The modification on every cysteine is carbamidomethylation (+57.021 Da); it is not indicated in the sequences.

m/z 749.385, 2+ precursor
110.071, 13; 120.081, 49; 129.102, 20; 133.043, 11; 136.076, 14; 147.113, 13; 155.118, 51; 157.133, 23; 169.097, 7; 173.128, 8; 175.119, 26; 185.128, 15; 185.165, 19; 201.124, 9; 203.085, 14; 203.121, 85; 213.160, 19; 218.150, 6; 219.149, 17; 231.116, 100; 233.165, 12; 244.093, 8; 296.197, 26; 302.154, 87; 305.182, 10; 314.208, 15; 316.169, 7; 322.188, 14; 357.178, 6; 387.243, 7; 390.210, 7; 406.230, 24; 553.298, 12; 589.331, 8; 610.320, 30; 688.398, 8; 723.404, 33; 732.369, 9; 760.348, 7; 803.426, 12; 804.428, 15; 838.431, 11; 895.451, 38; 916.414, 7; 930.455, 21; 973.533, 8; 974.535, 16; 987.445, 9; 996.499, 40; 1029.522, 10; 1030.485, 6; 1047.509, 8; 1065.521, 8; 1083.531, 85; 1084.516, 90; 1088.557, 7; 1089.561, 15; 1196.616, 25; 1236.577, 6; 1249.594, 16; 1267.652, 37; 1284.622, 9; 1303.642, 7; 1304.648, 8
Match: VMALSTGDLGFTSAK, 0.99
Explained intensity: 57% | Bonds covered: 13 of 14 | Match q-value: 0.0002 | Neutral mass: 1496.755 Da | Order not shown by the fragments: V1-M2
Assignments: 120.081 [imm F]; 129.102 [y1-H2O]; 147.113 [y1]; 157.133 [internal AL-CO]; 185.128 [internal AL]; 201.124 [y2-NH3]; 203.085 [internal MA]; 203.121 [a2]; 218.150 [y2]; 231.116 [b2]; 302.154 [b3]; 305.182 [y3]; 316.169 [internal MAL]; 406.230 [y4]; 553.298 [y5]; 610.320 [y6]; 723.404 [y7]; 838.431 [y8]; 895.451 [y9]; 996.499 [y10]; 1065.521 [y11-H2O]; 1083.531 [y11]; 1196.616 [y12]; 1267.652 [y13]

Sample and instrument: The protein sample was treated with trypsin for digestion. The mass spectrometer used was Orbitrap Exploris 480, with HCD as the fragmentation method.